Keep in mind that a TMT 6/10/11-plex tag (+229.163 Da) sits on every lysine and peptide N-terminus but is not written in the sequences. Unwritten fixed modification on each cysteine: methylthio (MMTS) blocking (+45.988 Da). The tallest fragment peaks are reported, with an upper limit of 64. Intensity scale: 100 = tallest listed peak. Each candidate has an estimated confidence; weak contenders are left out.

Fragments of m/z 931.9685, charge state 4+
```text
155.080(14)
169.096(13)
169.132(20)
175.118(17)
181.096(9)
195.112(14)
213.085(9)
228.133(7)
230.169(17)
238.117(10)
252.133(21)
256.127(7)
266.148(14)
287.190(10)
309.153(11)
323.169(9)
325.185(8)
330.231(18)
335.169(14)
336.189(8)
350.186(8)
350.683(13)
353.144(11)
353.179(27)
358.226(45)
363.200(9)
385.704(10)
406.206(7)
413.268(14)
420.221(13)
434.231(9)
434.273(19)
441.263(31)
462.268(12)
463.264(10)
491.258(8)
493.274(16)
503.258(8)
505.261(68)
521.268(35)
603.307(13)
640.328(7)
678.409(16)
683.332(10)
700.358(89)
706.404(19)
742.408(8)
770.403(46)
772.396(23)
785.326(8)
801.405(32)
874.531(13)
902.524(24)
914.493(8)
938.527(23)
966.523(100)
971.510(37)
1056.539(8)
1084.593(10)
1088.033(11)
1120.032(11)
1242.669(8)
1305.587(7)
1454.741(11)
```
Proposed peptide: GAM(ox)PPAPVPPGTPAPPGPATMMPDGTLGLTPPTTER picked at isotope +2
How sure: good
Modified residues: oxidation on M3; Chemical formula: C161[13C]4H265N40[15N]O50S3; Species: Mus musculus; Residues whose order the peaks leave open: P4-A6, P7-V8, P9-M22, P23-D24, G25-T26, P32-E35
Interpreted peaks: 155.080 int. PG, 169.096 int. PA, 175.118 y1+, 195.112 int. PP, 213.085 int. PD, 230.169 intact tag, 238.117 int. PGT-H2O, 252.133 int. PPG, 256.127 int. PGT, 266.148 int. PPA, 287.190 b1+, 323.169 int. APPG, 330.231 a2+, 350.683 y6++, 353.179 int. PPGT, 358.226 b2+, 363.200 int. PPAP, 420.221 int. PAPPG, 441.263 b3-CH4SO+, 462.268 int. PPAPV, 505.261 b3+, 521.268 int. PPGTPA, 603.307 y5+, 683.332 y6-NH3+, 700.358 y6+, 706.404 b6-CH4SO+, 742.408 a6+, 770.403 b6+, 801.405 y7+, 902.524 b8-CH4SO+, 914.493 y8+, 938.527 a8+, 966.523 b8+, 971.510 y9+, 1084.593 y10+, 1242.669 y12+, 1454.741 y14+

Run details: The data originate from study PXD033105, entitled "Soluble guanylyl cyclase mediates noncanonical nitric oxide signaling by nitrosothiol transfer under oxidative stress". The study's record names Mus musculus and Rattus norvegicus. Proteolysis: trypsin. Tandem mass spectra were obtained on Q Exactive HF.